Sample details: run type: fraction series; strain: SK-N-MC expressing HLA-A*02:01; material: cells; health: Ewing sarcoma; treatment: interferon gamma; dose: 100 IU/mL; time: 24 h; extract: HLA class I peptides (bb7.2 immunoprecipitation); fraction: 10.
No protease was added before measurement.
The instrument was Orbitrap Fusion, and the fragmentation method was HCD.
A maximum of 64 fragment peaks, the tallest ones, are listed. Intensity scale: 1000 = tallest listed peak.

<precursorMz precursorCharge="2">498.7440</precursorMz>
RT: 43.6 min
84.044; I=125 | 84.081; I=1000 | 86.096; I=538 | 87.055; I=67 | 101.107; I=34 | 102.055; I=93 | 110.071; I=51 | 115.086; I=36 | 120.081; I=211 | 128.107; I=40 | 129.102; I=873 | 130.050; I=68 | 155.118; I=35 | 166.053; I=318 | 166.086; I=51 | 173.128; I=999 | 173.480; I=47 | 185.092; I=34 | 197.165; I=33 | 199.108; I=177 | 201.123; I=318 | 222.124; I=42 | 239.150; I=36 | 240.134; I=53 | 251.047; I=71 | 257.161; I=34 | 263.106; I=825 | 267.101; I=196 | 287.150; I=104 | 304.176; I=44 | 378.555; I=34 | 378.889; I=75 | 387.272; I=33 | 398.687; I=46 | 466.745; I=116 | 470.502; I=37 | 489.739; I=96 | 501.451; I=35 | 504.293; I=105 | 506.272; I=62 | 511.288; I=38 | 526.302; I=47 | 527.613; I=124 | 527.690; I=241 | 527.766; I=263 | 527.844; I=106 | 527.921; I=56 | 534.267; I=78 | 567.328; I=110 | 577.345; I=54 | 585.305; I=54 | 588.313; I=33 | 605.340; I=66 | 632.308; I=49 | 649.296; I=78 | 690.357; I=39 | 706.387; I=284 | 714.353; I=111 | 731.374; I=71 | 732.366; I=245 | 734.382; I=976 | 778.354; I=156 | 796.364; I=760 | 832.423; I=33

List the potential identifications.
SLFRTEPM[+15.9949] (secure)

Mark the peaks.
| m/z | ion |
|---|---|
| 166.053 | y1 |
| 263.106 | y2 |
| 649.296 | y5 |
| 796.364 | y6 |
| 398.687 | y6++ |
| 201.123 | b2 |
| 504.293 | b4 |
| 605.340 | b5 |
| 734.382 | b6 |
| 199.108 | y2-CH4SO |
| 732.366 | y6-CH4SO |
| 778.354 | y6-H2O |
| 588.313 | b5-NH3 |
| 173.128 | a2 |
| 577.345 | a5 |
| 706.387 | a6 |
| 466.745 | parent-CH4SO++ |
| 489.739 | parent-H2O++ |
| 304.176 | internal FR |
| 534.267 | internal FRTE |
| 84.044 | Imm-E-H2O |
| 86.096 | Imm-L/I |
| 102.055 | Imm-E |
| 120.081 | Imm-F |